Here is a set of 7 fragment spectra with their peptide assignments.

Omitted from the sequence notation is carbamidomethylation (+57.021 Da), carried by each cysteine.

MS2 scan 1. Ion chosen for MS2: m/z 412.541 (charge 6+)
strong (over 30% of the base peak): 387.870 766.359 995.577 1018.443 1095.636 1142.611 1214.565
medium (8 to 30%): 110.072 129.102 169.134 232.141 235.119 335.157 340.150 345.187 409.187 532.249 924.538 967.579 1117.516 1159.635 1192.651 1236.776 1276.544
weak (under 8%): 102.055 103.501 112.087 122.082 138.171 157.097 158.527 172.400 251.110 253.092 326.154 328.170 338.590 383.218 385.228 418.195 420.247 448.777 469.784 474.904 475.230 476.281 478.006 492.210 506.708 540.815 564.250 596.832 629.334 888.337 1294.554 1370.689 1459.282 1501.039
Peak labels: 232.141 y2 | 475.230 y5 | 532.249 y6 | 335.157 y7(2+) | 766.359 y8 | 1018.443 y10 | 340.150 y10(3+) | 1117.516 y11 | 1214.565 y12 | 157.097 b2 | 924.538 b9 | 995.577 b10 | 1142.611 b11 | 326.154 y7-H2O(2+) | 1192.651 b12-CH4SO | 129.102 a2 | 967.579 a10 | 235.119 HP internal | 253.092 DH internal | 102.055 imm. E | 110.072 imm. H | 112.087 imm. R-NH3
Likeliest peptide: GVRPTVRGTAM(ox)NPVDHPHGGGEGR [99%]
Molecular formula: C101H164N38O33S
Explained intensity: 66%

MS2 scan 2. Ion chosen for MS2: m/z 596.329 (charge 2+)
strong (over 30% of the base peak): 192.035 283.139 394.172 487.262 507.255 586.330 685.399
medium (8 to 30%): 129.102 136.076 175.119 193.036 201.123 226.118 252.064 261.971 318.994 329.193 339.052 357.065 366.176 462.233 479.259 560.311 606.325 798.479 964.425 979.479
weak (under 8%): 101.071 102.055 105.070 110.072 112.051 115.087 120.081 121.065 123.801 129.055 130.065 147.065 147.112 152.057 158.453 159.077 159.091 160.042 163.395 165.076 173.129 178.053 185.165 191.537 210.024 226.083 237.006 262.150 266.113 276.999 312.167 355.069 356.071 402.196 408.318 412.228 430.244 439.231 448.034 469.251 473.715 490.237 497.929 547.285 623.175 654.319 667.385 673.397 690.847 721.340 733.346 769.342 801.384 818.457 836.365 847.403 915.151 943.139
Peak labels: 175.119 y1 | 329.193 y3 | 430.244 y4 | 487.262 y5 | 586.330 y6 | 685.399 y7 | 798.479 y8 | 266.113 b3 | 394.172 b4 | 507.255 b5 | 606.325 b6 | 312.167 y3-NH3 | 412.228 y4-H2O | 469.251 y5-H2O | 667.385 y7-H2O | 366.176 a4 | 479.259 a5 | 159.077 GT internal | 226.118 PQ internal | 283.139 GPQ internal | 101.071 imm. Q
Likeliest peptide: (pyro)-QGPQIVVGTPGR [99%]
Molecular formula: C52H86N16O16
Explained intensity: 59%

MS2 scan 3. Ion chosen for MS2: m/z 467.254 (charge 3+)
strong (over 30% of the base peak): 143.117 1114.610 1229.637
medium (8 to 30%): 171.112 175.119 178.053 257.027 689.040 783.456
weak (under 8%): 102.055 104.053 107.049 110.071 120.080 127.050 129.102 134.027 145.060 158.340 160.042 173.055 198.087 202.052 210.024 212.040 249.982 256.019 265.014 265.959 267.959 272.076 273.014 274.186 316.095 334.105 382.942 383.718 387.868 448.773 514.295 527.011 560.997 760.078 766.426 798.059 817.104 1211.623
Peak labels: 175.119 y1 | 783.456 y7 | 448.773 y8(2+) | 514.295 y9(2+) | 1114.610 y10 | 1229.637 y11 | 171.112 b2 | 766.426 y7-NH3 | 383.718 y7-NH3(2+) | 1211.623 y11-H2O | 143.117 a2 | 316.095 DSM-H2O internal | 334.105 DSM internal | 104.053 imm. M
Likeliest peptide: AVDSMIPIGRGQR [99%]
Molecular formula: C58H102N20O18S
Explained intensity: 64%

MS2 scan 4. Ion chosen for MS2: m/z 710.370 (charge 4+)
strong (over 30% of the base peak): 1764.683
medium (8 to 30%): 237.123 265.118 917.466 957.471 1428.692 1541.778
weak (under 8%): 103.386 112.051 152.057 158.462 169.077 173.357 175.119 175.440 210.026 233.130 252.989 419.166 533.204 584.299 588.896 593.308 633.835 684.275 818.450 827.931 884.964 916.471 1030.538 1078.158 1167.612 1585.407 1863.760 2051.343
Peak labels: 175.119 y1 | 917.466 y10 | 1030.538 y11 | 1167.612 y12 | 1428.692 y14 | 1541.778 y15 | 827.931 y16(2+) | 884.964 y17(2+) | 957.471 b8 | 584.299 b10-NH3(2+) | 233.130 a2
Likeliest peptide: M(ox)LNKPVEELNIITCHLGNGGSVSAIR [90%]
Molecular formula: C120H204N36O39S2
Explained intensity: 32%

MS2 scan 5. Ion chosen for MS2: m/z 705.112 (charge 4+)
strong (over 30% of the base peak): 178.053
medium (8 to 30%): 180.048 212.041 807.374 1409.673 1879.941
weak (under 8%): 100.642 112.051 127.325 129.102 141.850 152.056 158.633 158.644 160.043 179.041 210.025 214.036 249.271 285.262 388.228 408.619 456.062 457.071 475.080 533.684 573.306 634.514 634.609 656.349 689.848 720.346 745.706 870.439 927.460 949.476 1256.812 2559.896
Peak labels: 388.228 y4 | 573.306 y6 | 720.346 y7 | 807.374 y8 | 745.706 y24(3+) | 870.439 b8 | 949.476 b20(2+) | 656.349 y7-CH4SO | 1879.941 b20-H2O
Likeliest peptide: RIQNAGTEVVEAKAGGGSATLSM(ox)GQAAAR [90%]
Molecular formula: C114H197N39O42S
Explained intensity: 18%

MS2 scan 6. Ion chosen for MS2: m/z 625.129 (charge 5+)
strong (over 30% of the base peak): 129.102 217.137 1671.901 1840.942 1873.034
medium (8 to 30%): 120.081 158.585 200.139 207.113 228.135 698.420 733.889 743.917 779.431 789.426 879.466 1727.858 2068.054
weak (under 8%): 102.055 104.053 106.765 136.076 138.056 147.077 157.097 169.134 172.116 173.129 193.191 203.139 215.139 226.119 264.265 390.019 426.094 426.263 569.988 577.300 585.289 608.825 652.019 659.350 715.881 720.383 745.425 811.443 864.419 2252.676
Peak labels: 745.425 y7 | 608.825 y13(2+) | 733.889 y15(2+) | 1727.858 y17 | 864.419 y17(2+) | 1840.942 y18 | 652.019 y19(3+) | 2068.054 y20 | 129.102 y1-H2O | 217.137 a2 | 102.055 imm. E | 104.053 imm. M
Likeliest peptide: MLNKPVEELNIITCHLGNGGSVSAIRNGK [90%]
Molecular formula: C132H225N41O42S2
Explained intensity: 34%

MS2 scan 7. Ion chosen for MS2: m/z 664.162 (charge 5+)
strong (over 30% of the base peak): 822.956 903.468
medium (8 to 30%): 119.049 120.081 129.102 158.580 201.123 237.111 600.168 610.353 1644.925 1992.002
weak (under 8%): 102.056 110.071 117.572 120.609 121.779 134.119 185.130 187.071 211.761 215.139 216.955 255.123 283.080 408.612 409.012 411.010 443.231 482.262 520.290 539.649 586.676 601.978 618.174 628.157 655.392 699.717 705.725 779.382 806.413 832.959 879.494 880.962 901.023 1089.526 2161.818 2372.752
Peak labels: 520.290 y4 | 806.413 y7 | 903.468 y8 | 1089.526 y10 | 1644.925 b16 | 822.956 b16(2+) | 879.494 b17(2+) | 586.676 b17(3+) | 610.353 b18(3+) | 705.725 b21(3+) | 443.231 y8-H2O(2+) | 201.123 a2 | 185.130 LA internal | 187.071 GE internal | 215.139 LT internal | 102.056 imm. E | 110.071 imm. H
Likeliest peptide: DLARGHIINKGEAIGVIAAQSIGEPGTQLTMR [90%]
Molecular formula: C142H242N44O45S
Explained intensity: 55%

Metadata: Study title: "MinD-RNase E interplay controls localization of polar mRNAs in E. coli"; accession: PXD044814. The sample originates from Escherichia coli. Minicells purified and lysed; anti-GFP pull-down of MS2-GFP-bound mRNA-protein complexes; on-bead trypsin digestion, C18 stage tips; nano-UPLC (Easy-nLC1000) 240-min gradient on Q Exactive Plus, HCD; MaxQuant/Perseus analysis. Digestion protease: trypsin. Acquired on Q Exactive Plus. Multiply charged fragments may be listed at their singly charged m/z, since the data were charge-deconvoluted.